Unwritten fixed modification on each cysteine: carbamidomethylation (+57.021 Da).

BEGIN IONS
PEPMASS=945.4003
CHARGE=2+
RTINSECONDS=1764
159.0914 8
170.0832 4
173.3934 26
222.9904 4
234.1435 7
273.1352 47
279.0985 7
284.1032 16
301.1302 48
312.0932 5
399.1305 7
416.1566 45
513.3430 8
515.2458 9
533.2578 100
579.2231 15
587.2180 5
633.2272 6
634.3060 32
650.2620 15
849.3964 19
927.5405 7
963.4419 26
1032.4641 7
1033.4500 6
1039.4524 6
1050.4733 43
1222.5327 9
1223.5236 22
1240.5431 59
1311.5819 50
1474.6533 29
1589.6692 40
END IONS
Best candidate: NWDYAW(kyn)SNSQTPSDSK, 0.90
Precursor error: -0.2 ppm
Explained intensity: 91%
Cleavages seen: 10 of 15
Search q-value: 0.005
Organism: Ferrimicrobium acidiphilum
Order taken from the database: N1-W2, S9-Q10, P12-D14, S15-K16
Fragment ions: 234.1435 y2 +SK | 533.2578 y5 +PSD | 634.3060 y6 +T | 849.3964 y8 +SQ | 963.4419 y9 +N | 1050.4733 y10 +S | 1240.5431 y11 +W(kyn) | 1311.5819 y12 +A | 1474.6533 y13 +Y | 1589.6692 y14 +D | 301.1302 b2 +NW | 416.1566 b3 +D | 579.2231 b4 +Y | 650.2620 b5 +A | 515.2458 y5-H2O | 1032.4641 y10-H2O | 1033.4500 y10-NH3 | 1222.5327 y11-H2O | 1223.5236 y11-NH3 | 284.1032 b2-NH3 | 399.1305 b3-NH3 | 633.2272 b5-NH3 | 273.1352 a2 | 279.0985 internal-DY | 159.0914 imm W

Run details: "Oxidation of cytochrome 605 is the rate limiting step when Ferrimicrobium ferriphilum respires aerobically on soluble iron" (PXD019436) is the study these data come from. The sample derives from Ferrimicrobium acidiphilum DSM 19497. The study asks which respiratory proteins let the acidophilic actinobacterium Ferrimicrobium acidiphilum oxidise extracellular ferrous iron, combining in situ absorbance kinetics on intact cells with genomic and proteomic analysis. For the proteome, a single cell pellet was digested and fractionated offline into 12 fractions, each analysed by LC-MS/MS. Sample conditions: run type: fraction series; strain: DSM 19497; material: cells; fraction: basic reverse phase fraction 08. Proteins were subjected to digestion with trypsin. The spectra come from Orbitrap Fusion, and fragmentation was by HCD.